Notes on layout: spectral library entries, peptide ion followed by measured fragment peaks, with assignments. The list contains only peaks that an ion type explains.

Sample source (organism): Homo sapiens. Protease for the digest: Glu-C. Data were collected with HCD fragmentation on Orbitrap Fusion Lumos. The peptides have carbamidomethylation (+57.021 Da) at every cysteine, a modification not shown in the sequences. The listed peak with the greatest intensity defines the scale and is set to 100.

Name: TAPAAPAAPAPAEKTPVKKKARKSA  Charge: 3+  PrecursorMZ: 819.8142
141.102 7 internal AP-CO
145.097 5 a2
169.097 20 internal AP
173.092 3 b2
240.135 40 internal APA
252.135 2 b3-H2O
270.145 1 b3
311.172 5 internal APAA
313.188 2 a4
323.172 8 b4-H2O
337.188 3 internal PAAP
341.183 8 b4
384.225 4 a5
394.209 10 b5-H2O
408.224 5 internal PAAPA
412.220 13 b5
479.262 10 internal PAAPAA
562.305 1 b7-H2O
651.349 2 b8
660.417 2 y6
671.440 2 y12^2
762.454 19 y23^3
788.508 2 y7
904.050 54 y17^2
939.569 11 y18^2
975.088 5 y19^2
975.589 10 y19^2 M+1
1014.610 2 y20-H2O^2
1015.106 3 y20-NH3^2
1023.613 100 y20^2
1059.131 10 y21^2
1059.634 16 y21^2 M+1
1094.647 5 y22^2
1095.152 7 y22^2 M+1
1112.726 6 y10
1143.176 5 y23^2
1143.679 8 y23^2 M+1
1213.775 3 y11
1341.870 3 y12
1638.998 4 y15
Posterior probability: 0.99